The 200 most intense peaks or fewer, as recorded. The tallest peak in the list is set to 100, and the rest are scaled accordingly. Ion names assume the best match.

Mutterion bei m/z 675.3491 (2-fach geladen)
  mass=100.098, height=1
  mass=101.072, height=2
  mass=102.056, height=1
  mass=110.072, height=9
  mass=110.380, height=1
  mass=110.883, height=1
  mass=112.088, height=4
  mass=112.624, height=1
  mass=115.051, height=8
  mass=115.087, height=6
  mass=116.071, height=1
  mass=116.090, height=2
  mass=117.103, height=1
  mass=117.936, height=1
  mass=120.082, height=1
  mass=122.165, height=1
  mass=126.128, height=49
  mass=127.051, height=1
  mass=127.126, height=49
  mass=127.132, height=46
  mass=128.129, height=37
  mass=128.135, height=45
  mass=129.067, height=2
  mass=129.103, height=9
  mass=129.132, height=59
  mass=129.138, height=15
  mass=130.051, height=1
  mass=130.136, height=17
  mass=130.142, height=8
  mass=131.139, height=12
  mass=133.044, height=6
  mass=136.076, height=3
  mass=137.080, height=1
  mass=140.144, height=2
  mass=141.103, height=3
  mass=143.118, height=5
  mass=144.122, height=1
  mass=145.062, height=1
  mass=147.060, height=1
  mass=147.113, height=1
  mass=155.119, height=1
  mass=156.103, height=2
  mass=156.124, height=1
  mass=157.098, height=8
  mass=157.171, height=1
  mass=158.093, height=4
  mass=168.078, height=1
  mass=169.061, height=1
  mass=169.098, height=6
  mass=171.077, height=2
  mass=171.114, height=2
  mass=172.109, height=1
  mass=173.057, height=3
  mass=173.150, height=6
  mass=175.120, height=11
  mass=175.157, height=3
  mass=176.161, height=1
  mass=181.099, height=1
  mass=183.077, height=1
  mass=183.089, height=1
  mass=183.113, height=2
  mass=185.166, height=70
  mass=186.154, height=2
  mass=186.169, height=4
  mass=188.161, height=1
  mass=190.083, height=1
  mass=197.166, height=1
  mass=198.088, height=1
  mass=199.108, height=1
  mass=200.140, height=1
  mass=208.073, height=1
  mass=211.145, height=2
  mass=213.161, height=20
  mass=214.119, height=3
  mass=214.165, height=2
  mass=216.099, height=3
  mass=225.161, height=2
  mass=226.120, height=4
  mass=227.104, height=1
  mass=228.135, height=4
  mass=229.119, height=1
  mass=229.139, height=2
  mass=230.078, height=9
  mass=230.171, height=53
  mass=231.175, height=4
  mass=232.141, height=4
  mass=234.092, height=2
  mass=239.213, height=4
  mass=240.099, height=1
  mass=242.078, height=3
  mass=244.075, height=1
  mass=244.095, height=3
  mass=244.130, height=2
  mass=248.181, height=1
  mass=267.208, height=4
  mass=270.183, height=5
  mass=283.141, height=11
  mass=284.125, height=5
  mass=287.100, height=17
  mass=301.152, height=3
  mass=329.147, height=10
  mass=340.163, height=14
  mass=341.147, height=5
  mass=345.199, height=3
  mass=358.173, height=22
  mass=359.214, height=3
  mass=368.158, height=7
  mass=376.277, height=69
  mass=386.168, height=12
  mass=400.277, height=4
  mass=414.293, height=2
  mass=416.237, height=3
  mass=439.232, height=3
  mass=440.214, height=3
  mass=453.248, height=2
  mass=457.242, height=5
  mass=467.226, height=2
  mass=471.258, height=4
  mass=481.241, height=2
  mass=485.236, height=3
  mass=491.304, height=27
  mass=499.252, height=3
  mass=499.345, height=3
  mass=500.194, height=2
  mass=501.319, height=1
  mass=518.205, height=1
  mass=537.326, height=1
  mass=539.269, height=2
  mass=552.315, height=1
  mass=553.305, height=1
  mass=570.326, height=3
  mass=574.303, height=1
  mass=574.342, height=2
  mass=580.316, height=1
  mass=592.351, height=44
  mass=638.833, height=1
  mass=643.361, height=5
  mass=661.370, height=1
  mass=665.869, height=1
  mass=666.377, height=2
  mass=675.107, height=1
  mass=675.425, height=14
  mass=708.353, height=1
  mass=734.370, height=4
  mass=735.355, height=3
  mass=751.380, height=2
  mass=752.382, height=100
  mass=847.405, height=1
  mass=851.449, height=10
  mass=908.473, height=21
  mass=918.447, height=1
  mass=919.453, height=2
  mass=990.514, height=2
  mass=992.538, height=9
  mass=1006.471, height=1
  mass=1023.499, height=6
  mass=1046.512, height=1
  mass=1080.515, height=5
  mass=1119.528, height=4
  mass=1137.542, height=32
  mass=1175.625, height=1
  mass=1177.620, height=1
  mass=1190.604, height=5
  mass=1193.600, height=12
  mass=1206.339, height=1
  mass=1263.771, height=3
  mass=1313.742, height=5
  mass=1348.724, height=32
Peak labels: y1 +K(tmt) 376.277, y2 +D 491.304, y3 +T 592.351, y4 +C(cam) 752.382, y5 +V 851.449, y6 +G 908.473, y7 +D 1023.499, y8 +G 1080.515, y9 +G 1137.542, b2 +IV 213.161, b3 +G 270.183, b6 +GDG 499.252, y3-H2O 574.342, y4-H2O 734.370, y4-NH3 735.355, y7-NH3 1006.471, y9-H2O 1119.528, b6-H2O 481.241, a2 185.166, a6 471.258, int. GG 115.051, int. VG-CO 129.103, int. GD-CO 145.062, int. VG 157.098, int. GD 173.057, int. VGG 214.119, int. GGD 230.078, int. GGDG 287.100, int. VGGD 329.147, imm. C(cam) 133.044, whole tag 230.171, tag reporter 126.128, tag reporter 127.126, tag reporter 127.132, tag reporter 128.129, tag reporter 128.135, tag reporter 129.132, tag reporter 129.138, tag reporter 130.136, tag reporter 130.142, tag reporter 131.139, a2 isotope 186.169, b2 isotope 214.165, whole tag isotope 231.175
Possible identities:
* IVGGDGVC(cam)TDK(tmt) (confident)
Modified residues: carbamidomethylation on C8 and a TMT 6/10/11-plex tag on K11
Chemical formula: C53[13C]4H97N14[15N]O20S
Calculated mass: 1348.6860 Da
Precursor mass error: -1.7 ppm
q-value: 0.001
Taxon: Cupriavidus necator

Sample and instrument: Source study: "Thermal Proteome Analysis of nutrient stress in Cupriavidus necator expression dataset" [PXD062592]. This sample is of Cupriavidus necator H16 origin. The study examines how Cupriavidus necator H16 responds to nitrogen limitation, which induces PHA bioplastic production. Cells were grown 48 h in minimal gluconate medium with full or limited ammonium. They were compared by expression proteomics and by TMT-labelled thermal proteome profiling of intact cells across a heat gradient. Sample details: strain: H16; material: cells. Digestion: trypsin. Acquisition was done on Q Exactive. Note that fragments of known charge are reported as if singly charged.